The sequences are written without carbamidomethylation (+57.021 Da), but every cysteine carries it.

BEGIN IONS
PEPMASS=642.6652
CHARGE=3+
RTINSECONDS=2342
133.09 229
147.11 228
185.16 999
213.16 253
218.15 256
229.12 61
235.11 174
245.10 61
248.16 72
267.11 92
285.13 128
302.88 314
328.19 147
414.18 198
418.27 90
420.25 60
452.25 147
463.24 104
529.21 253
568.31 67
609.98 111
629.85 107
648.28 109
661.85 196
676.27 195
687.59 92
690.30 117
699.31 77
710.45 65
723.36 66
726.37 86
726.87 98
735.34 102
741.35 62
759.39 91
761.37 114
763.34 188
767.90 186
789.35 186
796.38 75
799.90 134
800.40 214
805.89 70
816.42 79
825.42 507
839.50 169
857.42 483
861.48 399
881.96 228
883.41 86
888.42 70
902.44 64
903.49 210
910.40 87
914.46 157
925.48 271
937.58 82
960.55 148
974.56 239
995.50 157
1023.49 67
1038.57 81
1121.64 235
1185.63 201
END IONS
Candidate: not identified

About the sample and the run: Source organism: Mus musculus. The sample: treatment: IgG control pull-down. The protease used was trypsin. Spectra from Q Exactive, fragmentation method HCD.